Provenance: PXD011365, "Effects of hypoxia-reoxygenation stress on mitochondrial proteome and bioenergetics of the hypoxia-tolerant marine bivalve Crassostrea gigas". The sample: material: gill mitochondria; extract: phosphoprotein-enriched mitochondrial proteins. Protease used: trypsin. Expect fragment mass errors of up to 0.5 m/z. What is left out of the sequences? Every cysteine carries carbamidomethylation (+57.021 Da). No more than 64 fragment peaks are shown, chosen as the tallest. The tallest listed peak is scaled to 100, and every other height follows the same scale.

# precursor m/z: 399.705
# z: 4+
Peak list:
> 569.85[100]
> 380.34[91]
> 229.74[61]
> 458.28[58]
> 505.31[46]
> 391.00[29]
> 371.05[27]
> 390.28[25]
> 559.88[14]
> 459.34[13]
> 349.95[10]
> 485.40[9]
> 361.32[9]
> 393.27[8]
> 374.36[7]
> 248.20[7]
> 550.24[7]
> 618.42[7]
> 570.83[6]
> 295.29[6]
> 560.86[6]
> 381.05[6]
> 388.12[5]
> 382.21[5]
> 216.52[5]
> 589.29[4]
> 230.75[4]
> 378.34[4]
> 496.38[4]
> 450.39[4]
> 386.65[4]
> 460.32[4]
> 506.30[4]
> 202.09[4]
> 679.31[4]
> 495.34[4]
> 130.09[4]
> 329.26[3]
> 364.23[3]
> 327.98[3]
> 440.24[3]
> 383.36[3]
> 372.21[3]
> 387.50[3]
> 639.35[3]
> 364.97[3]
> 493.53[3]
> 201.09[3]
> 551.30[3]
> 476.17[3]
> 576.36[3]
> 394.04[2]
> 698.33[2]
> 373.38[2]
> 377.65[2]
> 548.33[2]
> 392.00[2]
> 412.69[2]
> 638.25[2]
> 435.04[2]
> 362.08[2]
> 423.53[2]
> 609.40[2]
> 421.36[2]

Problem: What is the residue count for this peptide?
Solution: Residues: 13.

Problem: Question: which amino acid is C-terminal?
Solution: Lysine, written K.

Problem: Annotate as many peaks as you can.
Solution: 248.20 (y2) | 361.32 (y3) | 458.28 (y4) | 229.74 (y4++) | 329.26 (b3) | 589.29 (b5) | 505.31 (b8++) | 569.85 (b9++) | 380.34 (b9+++) | 559.88 (y9-H2O++) | 459.34 (y4 13C)

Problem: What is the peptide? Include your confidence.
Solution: KEAMEKEYEPLTK 99%

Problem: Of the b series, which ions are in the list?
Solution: b3, b5, b8 and b9.